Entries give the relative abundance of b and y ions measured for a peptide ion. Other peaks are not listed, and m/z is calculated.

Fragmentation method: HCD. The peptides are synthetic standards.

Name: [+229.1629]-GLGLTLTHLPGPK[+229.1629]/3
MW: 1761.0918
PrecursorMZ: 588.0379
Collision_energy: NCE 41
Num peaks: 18
237.1679 50 y2²⁺
287.1917 30 b1
314.2050 60 y4²⁺
376.2757 150 y1
400.2757 60 b2
457.2972 110 b3
473.3285 420 y2
489.8003 10 y7²⁺
511.8134 50 b8²⁺
530.3500 330 y3
570.3813 250 b4
627.4027 999 y4
653.4082 130 y10²⁺
671.4290 420 b5
740.4868 50 y5
784.5130 260 b6
885.5607 340 b7
1022.6196 10 b8

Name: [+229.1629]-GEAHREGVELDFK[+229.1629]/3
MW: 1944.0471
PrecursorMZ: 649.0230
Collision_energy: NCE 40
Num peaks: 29
287.1917 110 b1
312.6688 120 b4²⁺
376.2757 460 y1
390.7193 140 b5²⁺
416.2343 390 b2
455.2406 50 b6²⁺
483.7514 50 b7²⁺
487.2714 480 b3
523.3442 999 y2
533.2856 70 b8²⁺
583.3187 20 y8²⁺
597.8069 290 b9²⁺
624.3303 280 b4
638.3711 330 y3
654.3489 80 b10²⁺
661.3693 50 y9²⁺
711.8624 799 b11²⁺
729.8987 50 y10²⁺
751.4551 240 y4
765.4173 140 y11²⁺
780.4314 40 b5
829.9386 20 y12²⁺
880.4977 220 y5
909.4740 30 b6
979.5662 60 y6
1036.5876 130 y7
1165.6302 130 y8
1194.6064 130 b9
1422.7175 150 b11

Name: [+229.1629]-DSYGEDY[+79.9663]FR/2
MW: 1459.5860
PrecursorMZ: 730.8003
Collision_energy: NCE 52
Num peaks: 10
175.1190 999 y1
322.1874 160 y2
345.1971 829 b1
432.2292 470 b2
565.2170 160 y3
595.2925 200 b3
652.3140 270 b4
680.2440 50 y4
781.3566 80 b5
896.3835 180 b6

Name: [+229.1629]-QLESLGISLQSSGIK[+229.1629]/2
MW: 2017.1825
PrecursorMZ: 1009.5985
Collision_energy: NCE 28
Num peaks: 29
358.2288 669 b1
376.2757 999 y1
471.3128 450 b2
489.3598 110 y2
546.3813 330 y3
600.3555 699 b3
633.4133 270 y4
687.3875 430 b4
720.4453 440 y5
800.4716 649 b5
830.9878 20 y14²⁺
848.5039 290 y6
857.4930 430 b6
961.5880 190 y7
970.5771 669 b7
1048.6200 689 y8
1057.6091 180 b8
1161.7041 120 y9
1170.6931 90 b9
1218.7255 450 y10
1298.7517 100 b10
1331.8096 110 y11
1385.7838 60 b11
1418.8416 200 y12
1472.8158 30 b12
1529.8373 30 b13
1547.8842 70 y13
1642.9213 70 b14
1660.9683 90 y14

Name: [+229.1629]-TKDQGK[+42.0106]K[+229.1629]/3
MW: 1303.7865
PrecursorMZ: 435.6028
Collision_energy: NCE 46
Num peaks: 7
273.6943 30 y2²⁺
376.2757 999 y1
459.3128 170 b2
546.3813 110 y2
574.3398 130 b3
603.4027 120 y3
759.4199 20 b5

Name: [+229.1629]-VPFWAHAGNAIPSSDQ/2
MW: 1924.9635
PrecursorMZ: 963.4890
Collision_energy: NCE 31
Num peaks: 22
147.0764 80 y1
262.1034 50 y2
329.2386 290 b1
349.1354 70 y3
436.1674 50 y4
533.2202 999 y5
548.3005 60 b8²⁺
573.3598 30 b3
605.3220 370 b9²⁺
640.8405 829 b10²⁺
646.3043 50 y6
697.3826 250 b11²⁺
759.4391 60 b4
830.4763 120 b5
890.4544 20 b15²⁺
967.5352 70 b6
1038.5723 50 b7
1095.5938 10 b8
1209.6366 40 b9
1280.6737 130 b10
1393.7578 140 b11
1597.7394 10 y15